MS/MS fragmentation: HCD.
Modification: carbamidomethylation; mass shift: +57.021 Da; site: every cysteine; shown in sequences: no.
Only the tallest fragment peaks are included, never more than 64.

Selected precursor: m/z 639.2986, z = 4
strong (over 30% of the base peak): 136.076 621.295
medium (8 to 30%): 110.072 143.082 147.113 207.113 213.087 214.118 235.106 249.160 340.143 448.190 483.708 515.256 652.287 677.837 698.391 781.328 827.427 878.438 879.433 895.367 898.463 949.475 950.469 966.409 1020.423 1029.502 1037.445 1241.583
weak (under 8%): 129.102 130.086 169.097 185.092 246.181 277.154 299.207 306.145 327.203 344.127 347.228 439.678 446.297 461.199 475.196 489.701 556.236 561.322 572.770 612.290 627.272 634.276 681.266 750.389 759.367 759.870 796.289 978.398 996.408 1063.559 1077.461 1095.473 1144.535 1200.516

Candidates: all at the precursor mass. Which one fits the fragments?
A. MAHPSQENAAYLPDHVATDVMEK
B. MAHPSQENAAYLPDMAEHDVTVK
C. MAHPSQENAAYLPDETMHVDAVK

B, sequence MAHPSQENAAYLPDMAEHDVTVK.

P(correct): 99%
Interpreted peaks: 147.113 (y1), 246.181 (y2), 347.228 (y3), 446.297 (y4), 561.322 (y5), 827.427 (y7), 898.463 (y8), 1029.502 (y9), 515.256 (y9++), 1144.535 (y10), 572.770 (y10++), 1241.583 (y11), 621.295 (y11++), 677.837 (y12++), 759.367 (y13++), 340.143 (b3), 652.287 (b6), 781.328 (b7), 895.367 (b8), 448.190 (b8++), 966.409 (b9), 483.708 (b9++), 1037.445 (b10), 1200.516 (b11), 129.102 (y1-H2O), 130.086 (y1-NH3), 612.290 (y11-H2O++), 634.276 (b6-H2O), 439.678 (b8-NH3++), 475.196 (b9-NH3++), 1020.423 (b10-NH3), 1095.473 (b20-H2O++), 143.082 (int(AA)), 185.092 (int(PS)), 207.113 (int(AY-CO)), 213.087 (int(PD)), 235.106 (int(AY)), 249.160 (int(YL-CO)), 277.154 (int(YL)), 306.145 (int(AAY)), 344.127 (int(PDM)), 556.236 (int(PSQEN)), 627.272 (int(PSQENA)), 681.266 (int(PDMAEH)), 110.072 (imm H), 136.076 (imm Y), 759.870 (y13++ iso1)